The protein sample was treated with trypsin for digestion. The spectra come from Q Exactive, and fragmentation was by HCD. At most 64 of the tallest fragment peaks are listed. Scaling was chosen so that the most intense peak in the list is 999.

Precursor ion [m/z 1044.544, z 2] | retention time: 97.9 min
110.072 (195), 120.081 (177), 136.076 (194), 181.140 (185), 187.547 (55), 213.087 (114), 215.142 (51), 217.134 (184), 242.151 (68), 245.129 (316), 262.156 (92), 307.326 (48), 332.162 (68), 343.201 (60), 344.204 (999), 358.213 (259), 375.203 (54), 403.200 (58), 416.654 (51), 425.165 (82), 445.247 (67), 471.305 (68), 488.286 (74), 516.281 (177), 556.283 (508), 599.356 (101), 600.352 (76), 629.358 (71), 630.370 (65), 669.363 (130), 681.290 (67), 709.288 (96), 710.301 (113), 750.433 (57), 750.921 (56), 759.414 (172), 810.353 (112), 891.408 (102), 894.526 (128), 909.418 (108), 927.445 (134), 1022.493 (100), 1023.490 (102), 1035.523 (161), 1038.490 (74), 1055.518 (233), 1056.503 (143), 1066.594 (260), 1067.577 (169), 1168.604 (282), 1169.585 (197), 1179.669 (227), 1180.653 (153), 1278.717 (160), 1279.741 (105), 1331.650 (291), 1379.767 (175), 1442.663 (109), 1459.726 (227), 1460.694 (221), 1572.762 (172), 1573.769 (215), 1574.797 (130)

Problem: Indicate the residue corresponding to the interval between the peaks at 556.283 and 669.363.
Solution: They sit 113.080 apart, and that matches leucine or isoleucine (L/I) (residue mass 113.084).

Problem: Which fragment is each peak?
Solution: [(120.081, "immonium F"), (136.076, "immonium Y"), (181.140, "y1+"), (213.087, "int. PD"), (217.134, "int. PF-CO"), (242.151, "int. LQ"), (245.129, "int. PF"), (332.162, "int. SPF"), (344.204, "y2+"), (358.213, "int. PFL"), (375.203, "a4+"), (403.200, "b4+"), (445.247, "int. SPFL"), (488.286, "a5+"), (516.281, "b5+"), (556.283, "y4+"), (599.356, "int. PFLLQ"), (629.358, "b6+"), (669.363, "y5+"), (927.445, "y7+"), (1035.523, "p-H2O++"), (1038.490, "y8-NH3+"), (1055.518, "y8+"), (1168.604, "y9+"), (1331.650, "y10+"), (1442.663, "y11-NH3+"), (1459.726, "y11+")]

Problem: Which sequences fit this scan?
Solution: ASPFLLQYIQEEIPDYR[+6.0201], probability 99%

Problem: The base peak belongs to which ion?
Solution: m/z 344.204 represents y2+, namely the last 2 residues (YR), charge 1+.